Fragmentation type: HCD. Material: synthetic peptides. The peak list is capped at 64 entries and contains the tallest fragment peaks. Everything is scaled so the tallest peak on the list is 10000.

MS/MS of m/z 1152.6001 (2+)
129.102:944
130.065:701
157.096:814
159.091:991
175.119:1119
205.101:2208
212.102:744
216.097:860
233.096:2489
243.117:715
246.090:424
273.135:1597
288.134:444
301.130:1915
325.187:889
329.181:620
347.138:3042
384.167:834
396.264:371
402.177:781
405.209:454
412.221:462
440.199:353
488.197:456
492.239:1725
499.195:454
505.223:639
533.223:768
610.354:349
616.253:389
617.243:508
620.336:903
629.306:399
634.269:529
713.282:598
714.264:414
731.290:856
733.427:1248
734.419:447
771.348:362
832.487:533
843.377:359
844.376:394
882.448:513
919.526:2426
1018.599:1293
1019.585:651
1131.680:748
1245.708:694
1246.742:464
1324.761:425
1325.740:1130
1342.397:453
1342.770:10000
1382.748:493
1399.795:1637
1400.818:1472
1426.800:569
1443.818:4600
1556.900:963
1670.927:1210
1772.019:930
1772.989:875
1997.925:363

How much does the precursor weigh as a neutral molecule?
2303.186 Da. Working: subtract the proton mass 1.00728 from the m/z, then multiply by 2.

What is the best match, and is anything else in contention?
TMNWTNITPNLVSVLKSTER (high, 90%)

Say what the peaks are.
175.119 → y(1)
405.209 → y(3)
492.239 → y(4)
620.336 → y(5)
733.427 → y(6)
832.487 → y(7)
919.526 → y(8)
1018.599 → y(9)
1131.680 → y(10)
1245.708 → y(11)
1342.770 → y(12)
1443.818 → y(13)
1556.900 → y(14)
1670.927 → y(15)
1772.019 → y(16)
233.096 → b(2)
347.138 → b(3)
533.223 → b(4)
634.269 → b(5)
1324.761 → y(12)-H2O
1325.740 → y(12)-NH3
1426.800 → y(13)-NH3
616.253 → b(5)-H2O
617.243 → b(5)-NH3
731.290 → b(6)-NH3
843.377 → b(7)-H2O
844.376 → b(7)-NH3
205.101 → a(2)
505.223 → a(4)
212.102 → internal PN
216.097 → internal TN
246.090 → internal MN
273.135 → internal NW-CO
288.134 → internal WT
301.130 → internal NW
325.187 → internal PNL
329.181 → internal TNI
384.167 → internal NWT-H2O
402.177 → internal NWT
610.354 → internal PNLVSV
159.091 → immonium W

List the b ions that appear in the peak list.
b2, b3, b4 and b5.

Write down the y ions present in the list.
y1, y3, y4, y5, y6, y7, y8, y9, y10, y11, y12, y13, y14, y15 and y16.